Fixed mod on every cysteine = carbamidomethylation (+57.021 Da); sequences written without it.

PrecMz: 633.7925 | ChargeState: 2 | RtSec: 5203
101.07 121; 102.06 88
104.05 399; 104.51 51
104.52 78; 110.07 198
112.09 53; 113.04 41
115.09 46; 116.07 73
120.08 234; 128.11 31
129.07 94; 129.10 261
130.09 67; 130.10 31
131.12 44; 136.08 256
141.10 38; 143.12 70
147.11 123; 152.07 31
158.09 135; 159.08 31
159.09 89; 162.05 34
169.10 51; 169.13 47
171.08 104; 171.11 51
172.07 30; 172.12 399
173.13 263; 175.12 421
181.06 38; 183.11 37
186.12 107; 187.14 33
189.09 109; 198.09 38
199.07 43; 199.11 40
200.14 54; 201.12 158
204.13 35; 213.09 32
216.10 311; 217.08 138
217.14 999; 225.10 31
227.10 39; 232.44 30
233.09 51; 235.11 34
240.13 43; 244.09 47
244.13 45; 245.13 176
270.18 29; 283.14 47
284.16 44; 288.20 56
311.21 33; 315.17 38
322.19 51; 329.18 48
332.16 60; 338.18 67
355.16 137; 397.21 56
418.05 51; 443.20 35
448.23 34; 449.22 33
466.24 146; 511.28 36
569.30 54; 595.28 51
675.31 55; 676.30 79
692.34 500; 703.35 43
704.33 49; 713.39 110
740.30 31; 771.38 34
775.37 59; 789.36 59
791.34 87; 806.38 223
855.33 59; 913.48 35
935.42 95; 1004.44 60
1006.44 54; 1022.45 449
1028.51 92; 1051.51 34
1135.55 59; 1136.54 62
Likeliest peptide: MLSENPEQYR (prob. 0.99)
Explained intensity: 58%
Backbone bonds with an ion: 9 of 9
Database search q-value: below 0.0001
From protein: Hydantoinase B/oxoprolinase (L490_2794, A0ABR4RJK1)
Residues: 30-39
Precursor neutral mass: 1265.570 Da
Stretches of unproven order: none
Peak annotations: 101.07 is Imm-Q, 102.06 is Imm-E, 104.05 is Imm-M, 112.09 is Imm-R-NH3, 136.08 is Imm-Y, 158.09 is y1-NH3, 173.13 is int LS-CO, 175.12 is y1, 183.11 is int LS-H2O, 189.09 is int SE-CO, 199.07 is int SE-H2O, 199.11 is int PE-CO, 201.12 is int LS, 216.10 is int EN-CO, 217.08 is int SE, 217.14 is a2, 227.10 is int PE, 244.09 is int EN, 245.13 is b2, 332.16 is b3, 338.18 is y2, 355.16 is int PEQ, 443.20 is b4-H2O, 448.23 is y3-H2O, 449.22 is y3-NH3, 466.24 is y3, 595.28 is y4, 675.31 is y5-NH3, 692.34 is y5, 789.36 is y6-NH3, 806.38 is y6, 935.42 is y7, 1004.44 is y8-H2O, 1022.45 is y8, 1135.55 is y9

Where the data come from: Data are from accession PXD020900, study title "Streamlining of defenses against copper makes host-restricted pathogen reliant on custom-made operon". Sample species: Bordetella bronchiseptica. Sample details: material: cells; medium: Stainer-Scholte medium. The protease used was trypsin. The data come from Q Exactive.